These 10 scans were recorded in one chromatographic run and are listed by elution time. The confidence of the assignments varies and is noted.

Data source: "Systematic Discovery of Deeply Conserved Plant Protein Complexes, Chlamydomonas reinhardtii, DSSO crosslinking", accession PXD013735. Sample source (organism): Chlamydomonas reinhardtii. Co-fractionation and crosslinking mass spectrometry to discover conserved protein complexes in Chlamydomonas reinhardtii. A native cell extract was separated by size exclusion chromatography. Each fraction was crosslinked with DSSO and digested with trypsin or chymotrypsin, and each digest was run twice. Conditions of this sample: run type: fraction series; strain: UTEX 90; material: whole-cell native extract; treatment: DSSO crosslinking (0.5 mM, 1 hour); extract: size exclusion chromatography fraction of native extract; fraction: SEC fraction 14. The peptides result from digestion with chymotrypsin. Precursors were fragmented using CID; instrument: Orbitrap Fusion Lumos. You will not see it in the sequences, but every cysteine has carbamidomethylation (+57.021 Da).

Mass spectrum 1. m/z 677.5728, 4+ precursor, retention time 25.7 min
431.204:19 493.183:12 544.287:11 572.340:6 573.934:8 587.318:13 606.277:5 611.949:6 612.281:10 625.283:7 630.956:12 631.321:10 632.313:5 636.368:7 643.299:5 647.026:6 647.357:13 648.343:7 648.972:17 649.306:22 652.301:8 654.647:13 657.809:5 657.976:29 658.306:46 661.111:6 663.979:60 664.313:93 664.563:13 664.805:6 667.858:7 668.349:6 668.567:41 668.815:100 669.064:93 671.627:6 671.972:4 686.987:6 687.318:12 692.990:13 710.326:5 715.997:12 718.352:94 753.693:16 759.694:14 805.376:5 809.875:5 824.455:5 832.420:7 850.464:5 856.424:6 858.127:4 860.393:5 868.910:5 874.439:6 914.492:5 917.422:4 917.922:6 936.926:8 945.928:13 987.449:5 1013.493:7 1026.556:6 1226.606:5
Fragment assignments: [(431.204, "y3+"), (544.287, "y4+"), (573.934, "b16+++"), (611.949, "b17+++"), (612.281, "b17+++ iso1"), (630.956, "b18+++"), (631.321, "y5+"), (663.979, "b19+++"), (664.313, "b19+++ iso1"), (692.990, "b20+++"), (718.352, "y6+"), (759.694, "b22+++"), (809.875, "b15++"), (856.424, "y8-H2O+"), (860.393, "b16++"), (874.439, "y8+"), (917.422, "b17++"), (917.922, "b17++ iso1"), (936.926, "b18-H2O++"), (945.928, "b18++")]
Peptide: QCQKGSGRPVM[+15.9949]TSANTNGVSSIHQF
Confidence in the match: high
Not ruled out: none found
Protein match: Uncharacterized protein (CHLRE_10g463350v5, A8I1E4) | Position in protein: 177-201 | Stretches of unproven order: Q1-N15, H23-F25

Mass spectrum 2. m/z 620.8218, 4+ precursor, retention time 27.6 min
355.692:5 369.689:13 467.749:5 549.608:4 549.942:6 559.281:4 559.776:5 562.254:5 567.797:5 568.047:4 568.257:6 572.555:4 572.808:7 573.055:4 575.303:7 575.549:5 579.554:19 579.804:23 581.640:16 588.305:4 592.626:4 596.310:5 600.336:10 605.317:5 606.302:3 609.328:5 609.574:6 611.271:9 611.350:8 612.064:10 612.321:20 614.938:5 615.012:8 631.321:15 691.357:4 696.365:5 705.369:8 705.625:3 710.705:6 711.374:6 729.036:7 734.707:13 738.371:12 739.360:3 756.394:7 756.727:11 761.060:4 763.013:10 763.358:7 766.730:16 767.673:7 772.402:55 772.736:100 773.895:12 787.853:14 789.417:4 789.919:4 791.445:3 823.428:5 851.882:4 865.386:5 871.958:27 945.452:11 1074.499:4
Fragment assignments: [(369.689, "b6++"), (467.749, "b8++"), (549.608, "b15+++"), (549.942, "b15+++ iso1"), (581.640, "y16+++"), (696.365, "b19+++"), (710.705, "y19+++"), (734.707, "b20+++"), (738.371, "b6+"), (756.394, "y20+++"), (756.727, "y20+++ iso1"), (772.402, "b21+++"), (772.736, "b21+++ iso1"), (773.895, "y14++"), (823.428, "y15++"), (871.958, "y16++")]
Peptide: VNHKCVPVGDKSSTHQKALDLF
Confidence in the match: high
Not ruled out: none found
Protein match: Glucosamine/galactosamine-6-phosphate isomerase domain-containing protein (CHLRE_08g370650v5, A0A2K3DH97) | Position in protein: 144-165 | Stretches of unproven order: V1-N2, K4-V6, G9-H15, Q16-L19

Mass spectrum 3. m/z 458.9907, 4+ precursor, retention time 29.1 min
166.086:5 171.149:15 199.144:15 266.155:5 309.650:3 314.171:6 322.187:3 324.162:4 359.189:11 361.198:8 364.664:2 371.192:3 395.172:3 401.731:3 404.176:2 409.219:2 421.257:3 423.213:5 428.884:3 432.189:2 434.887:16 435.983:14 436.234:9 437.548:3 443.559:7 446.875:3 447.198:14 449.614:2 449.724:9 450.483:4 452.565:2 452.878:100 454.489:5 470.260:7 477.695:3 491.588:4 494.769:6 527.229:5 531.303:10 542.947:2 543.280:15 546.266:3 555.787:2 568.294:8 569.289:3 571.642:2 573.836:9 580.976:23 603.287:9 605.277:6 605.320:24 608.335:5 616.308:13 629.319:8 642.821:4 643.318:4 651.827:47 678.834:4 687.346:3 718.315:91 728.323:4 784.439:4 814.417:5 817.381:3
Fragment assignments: [(266.155, "y4++"), (309.650, "b6++"), (361.198, "y2+"), (423.213, "b8++"), (434.887, "b13+++"), (454.489, "prec-H2O++++"), (491.588, "b15+++"), (494.769, "y9++"), (531.303, "y4+"), (608.335, "y11++"), (616.308, "b12++"), (642.821, "b13-H2O++"), (643.318, "b13-NH3++"), (651.827, "b13++"), (678.834, "b14-NH3++"), (687.346, "b14++")]
Peptide: KAGDVM[+15.9949]NIKSGNAAVRW
Confidence in the match: high
Not ruled out: none found
Stretches of unproven order: K1-M6, N7-I8, K9-N12, R16-W17

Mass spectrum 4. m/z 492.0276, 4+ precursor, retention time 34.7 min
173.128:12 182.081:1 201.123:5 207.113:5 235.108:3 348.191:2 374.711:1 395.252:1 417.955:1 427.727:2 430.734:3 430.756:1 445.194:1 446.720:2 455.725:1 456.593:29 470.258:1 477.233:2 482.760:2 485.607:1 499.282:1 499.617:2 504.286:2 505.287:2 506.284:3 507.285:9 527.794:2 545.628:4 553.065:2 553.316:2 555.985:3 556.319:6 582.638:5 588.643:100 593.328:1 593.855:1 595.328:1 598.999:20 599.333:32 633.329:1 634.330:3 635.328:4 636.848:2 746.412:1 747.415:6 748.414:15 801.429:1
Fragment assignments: [(470.258, "b5+"), (499.282, "y14+++"), (499.617, "y14+++ iso1"), (555.985, "y16+++"), (556.319, "y16+++ iso1"), (598.999, "y17+++"), (599.333, "y17+++ iso1"), (748.414, "y14++")]
Peptide: AVEGIARQPEAEGKIRGAL
Confidence in the match: low
Not ruled out: none found

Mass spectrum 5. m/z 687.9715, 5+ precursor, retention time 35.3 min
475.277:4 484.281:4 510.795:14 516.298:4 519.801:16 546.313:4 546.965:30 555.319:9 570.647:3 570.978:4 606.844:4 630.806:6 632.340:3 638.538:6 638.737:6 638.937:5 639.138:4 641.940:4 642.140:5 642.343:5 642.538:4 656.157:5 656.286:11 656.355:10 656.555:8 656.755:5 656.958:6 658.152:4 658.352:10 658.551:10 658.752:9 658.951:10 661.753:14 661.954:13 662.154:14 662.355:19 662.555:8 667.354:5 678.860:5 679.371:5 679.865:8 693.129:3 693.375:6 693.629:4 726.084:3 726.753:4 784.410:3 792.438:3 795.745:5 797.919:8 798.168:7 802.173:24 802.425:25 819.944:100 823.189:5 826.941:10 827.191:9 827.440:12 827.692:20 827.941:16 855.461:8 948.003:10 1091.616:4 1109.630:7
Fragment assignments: [(630.806, "b11++"), (662.355, "y31^5"), (662.555, "y31^5 iso1"), (667.354, "b6+"), (726.084, "y21+++"), (795.745, "b21+++")]
Peptide: KGTKHDHEAQQPQDITKEISIKPKNGPGAAVL
Confidence in the match: low
Not ruled out: none found

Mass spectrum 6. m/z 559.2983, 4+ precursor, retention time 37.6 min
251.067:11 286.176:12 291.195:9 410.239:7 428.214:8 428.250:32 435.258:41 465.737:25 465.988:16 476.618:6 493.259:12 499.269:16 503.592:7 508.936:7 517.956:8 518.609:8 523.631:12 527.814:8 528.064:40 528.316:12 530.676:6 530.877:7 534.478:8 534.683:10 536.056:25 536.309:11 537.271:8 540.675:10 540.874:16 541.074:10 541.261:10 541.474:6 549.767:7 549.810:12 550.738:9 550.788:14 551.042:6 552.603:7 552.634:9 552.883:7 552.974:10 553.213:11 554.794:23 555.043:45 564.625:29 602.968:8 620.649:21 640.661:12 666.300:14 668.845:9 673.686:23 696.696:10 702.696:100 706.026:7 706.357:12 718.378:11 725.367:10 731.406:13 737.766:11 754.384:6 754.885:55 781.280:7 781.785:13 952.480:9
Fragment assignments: [(523.631, "b15+++"), (554.794, "prec-H2O++++"), (555.043, "prec-NH3++++"), (564.625, "y15+++"), (602.968, "y16+++"), (640.661, "y17+++"), (666.300, "y5+"), (668.845, "y11++"), (673.686, "y18+++"), (702.696, "y19+++"), (718.378, "y12++")]
Peptide: KSVIDAGQVARKTVDACRPY
Confidence in the match: high
Not ruled out: none found
Stretches of unproven order: A6-Q8, A10-D15, A16-Y20

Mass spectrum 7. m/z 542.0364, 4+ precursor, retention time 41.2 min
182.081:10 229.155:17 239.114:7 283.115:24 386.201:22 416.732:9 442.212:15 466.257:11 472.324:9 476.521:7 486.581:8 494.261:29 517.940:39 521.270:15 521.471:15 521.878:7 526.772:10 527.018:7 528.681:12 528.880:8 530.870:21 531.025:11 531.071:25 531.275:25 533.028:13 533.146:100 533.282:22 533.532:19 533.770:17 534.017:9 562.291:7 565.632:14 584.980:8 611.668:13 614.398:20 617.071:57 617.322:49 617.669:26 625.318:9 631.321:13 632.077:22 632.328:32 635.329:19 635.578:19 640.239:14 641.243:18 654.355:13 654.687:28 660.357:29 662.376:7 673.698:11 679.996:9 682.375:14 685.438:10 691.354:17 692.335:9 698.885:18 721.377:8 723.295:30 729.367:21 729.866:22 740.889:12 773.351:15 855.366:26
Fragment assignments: [(182.081, "y1+"), (466.257, "b13+++"), (533.282, "b10-NH3++"), (617.669, "y17+++"), (625.318, "y5+"), (660.357, "y18+++"), (698.885, "b13++")]
Peptide: DAQVVEGKVRNVTGSDIKSY
Confidence in the match: high
Not ruled out: none found
Protein match: Rhodanese domain-containing protein (CHLRE_13g602650v5, A0A2K3D1A1) | Position in protein: 65-84 | Stretches of unproven order: D1-A2, V4-T13, G14-S15, D16-S19

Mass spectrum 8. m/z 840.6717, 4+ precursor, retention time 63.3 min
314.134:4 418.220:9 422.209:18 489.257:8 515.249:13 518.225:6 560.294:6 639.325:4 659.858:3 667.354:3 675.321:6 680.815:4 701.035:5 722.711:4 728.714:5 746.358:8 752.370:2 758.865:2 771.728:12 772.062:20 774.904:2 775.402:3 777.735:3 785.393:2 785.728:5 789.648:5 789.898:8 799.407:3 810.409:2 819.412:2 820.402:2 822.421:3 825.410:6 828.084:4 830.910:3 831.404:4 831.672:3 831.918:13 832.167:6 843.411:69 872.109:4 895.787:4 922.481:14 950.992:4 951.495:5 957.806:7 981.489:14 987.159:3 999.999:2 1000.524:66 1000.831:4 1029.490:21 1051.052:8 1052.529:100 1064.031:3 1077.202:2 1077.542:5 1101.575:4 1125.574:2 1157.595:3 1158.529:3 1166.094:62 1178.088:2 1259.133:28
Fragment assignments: [(418.220, "y3+"), (422.209, "y8++"), (489.257, "y4+"), (515.249, "y9++"), (518.225, "internal TTEW"), (560.294, "y5+"), (667.354, "b22+++"), (675.321, "y6+"), (680.815, "y12++"), (701.035, "b23+++"), (746.358, "y7+"), (758.865, "y14++"), (777.735, "b25+++"), (822.421, "b18++"), (843.411, "y8+"), (872.109, "b27+++"), (895.787, "b28+++"), (922.481, "b20++"), (950.992, "b21++"), (951.495, "b21++ iso1"), (957.806, "b30+++"), (981.489, "b31+++"), (1000.524, "b22++"), (1029.490, "y9+"), (1051.052, "b23++"), (1101.575, "b24++"), (1158.529, "y10+"), (1166.094, "b25++"), (1259.133, "b26++")]
Peptide: SAVAGSPATKTADVGSSRTVGVTTEWPADAAGRW
Confidence in the match: high
Not ruled out: none found
Protein match: PBP domain-containing protein (CHLRE_15g635067v5, A0A2K3CWD5) | Position in protein: 197-230 | Stretches of unproven order: S1-R18, T19-V20, G32-W34

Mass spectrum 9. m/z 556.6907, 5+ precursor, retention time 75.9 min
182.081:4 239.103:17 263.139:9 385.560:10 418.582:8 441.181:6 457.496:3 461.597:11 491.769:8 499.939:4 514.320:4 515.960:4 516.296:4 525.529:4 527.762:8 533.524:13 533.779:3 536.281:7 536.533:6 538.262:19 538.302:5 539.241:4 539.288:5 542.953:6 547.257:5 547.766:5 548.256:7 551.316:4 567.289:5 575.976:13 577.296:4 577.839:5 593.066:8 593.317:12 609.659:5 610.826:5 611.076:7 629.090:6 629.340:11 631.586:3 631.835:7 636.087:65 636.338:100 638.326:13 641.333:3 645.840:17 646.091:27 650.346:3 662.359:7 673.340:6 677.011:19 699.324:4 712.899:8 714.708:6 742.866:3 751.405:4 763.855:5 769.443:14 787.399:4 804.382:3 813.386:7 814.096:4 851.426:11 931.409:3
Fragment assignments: [(182.081, "y1+"), (239.103, "y2+"), (385.560, "b10+++"), (418.582, "b11+++"), (461.597, "b12+++"), (499.939, "b13+++"), (527.762, "y10++"), (542.953, "b14+++"), (567.289, "y5+"), (575.976, "b15+++"), (577.296, "y11++"), (577.839, "b10++"), (609.659, "b16+++"), (638.326, "y6+"), (677.011, "b18+++"), (699.324, "y13++"), (714.708, "b19+++"), (751.405, "y7+"), (763.855, "y14++"), (804.382, "y15-H2O++"), (813.386, "y15++"), (814.096, "b22+++")]
Peptide: KNRKGLSQLEVEDEVTSDLARATGY
Confidence in the match: very high
Not ruled out: none found
Protein match: Coatomer subunit beta (CHLRE_04g217921v5, A0A2K3DTG4) | Position in protein: 686-710 | Stretches of unproven order: K1-E10, S17-D18, R21-A22

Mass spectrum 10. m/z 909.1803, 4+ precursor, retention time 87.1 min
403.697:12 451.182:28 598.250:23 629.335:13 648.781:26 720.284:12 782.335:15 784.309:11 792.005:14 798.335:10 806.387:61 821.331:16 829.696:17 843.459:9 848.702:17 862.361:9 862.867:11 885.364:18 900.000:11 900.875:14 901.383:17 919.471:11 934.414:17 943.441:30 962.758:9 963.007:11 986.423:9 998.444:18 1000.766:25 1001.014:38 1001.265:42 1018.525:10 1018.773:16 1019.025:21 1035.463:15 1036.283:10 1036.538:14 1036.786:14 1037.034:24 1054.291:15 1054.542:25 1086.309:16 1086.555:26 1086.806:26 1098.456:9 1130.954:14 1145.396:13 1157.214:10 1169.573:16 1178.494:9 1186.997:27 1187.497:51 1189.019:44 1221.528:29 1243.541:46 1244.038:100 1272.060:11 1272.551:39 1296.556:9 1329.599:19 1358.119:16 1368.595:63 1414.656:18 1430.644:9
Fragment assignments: [(403.697, "y7++"), (629.335, "y11++"), (648.781, "b12++"), (806.387, "y7+"), (919.471, "y8+"), (1169.573, "y21++"), (1189.019, "b22++"), (1296.556, "b12+"), (1358.119, "b25++"), (1414.656, "b26++")]
Peptide: M[+15.9949]AGKSETCSTNLPGYYTDVDGLPIQLPCKPGTF
Confidence in the match: low
Not ruled out: none found